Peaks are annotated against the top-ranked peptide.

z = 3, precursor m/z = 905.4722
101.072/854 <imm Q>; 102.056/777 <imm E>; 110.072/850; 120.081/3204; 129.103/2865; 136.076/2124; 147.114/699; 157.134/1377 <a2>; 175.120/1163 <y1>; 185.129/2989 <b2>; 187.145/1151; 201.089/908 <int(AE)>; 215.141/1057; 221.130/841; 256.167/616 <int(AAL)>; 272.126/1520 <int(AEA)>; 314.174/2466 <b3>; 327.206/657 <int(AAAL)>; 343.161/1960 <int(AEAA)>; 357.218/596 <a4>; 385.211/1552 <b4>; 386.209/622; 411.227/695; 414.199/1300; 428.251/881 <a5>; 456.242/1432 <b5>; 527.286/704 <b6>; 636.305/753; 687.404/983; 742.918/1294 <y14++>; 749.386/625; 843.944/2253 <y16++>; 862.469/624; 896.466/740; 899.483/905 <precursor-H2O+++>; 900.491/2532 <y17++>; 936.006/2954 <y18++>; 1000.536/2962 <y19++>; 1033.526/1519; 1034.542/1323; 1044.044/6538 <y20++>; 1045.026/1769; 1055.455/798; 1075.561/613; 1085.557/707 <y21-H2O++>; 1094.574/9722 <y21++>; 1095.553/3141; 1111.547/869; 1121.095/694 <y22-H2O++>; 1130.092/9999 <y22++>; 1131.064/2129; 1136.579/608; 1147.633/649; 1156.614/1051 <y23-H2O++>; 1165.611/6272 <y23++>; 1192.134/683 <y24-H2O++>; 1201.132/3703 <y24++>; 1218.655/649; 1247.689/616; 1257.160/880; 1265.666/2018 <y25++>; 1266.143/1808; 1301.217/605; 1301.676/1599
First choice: IAEAAATSEAISDEVARTAAALAEQVR (0.90)
Modified residues: none
Formula: C113H192N34O43
Theoretical neutral mass: 2713.3883 Da
Mass error: +2.4 ppm
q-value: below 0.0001
Protein match: Methyl-accepting chemotaxis protein (DVU_0668, Q72EB0)
Order not shown by the fragments: I1-A2, S12-D13, E14-V26

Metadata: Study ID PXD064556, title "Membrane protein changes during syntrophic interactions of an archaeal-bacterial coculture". Species in the dataset: Nitratidesulfovibrio vulgaris str. Hildenborough and Methanococcus maripaludis S2. Experimental condition: material: whole cells; medium: CCMA medium, anaerobic, 37 °C; time: stationary phase. Protein cleavage by trypsin. Spectra were recorded on Orbitrap Exploris 480 using HCD fragmentation.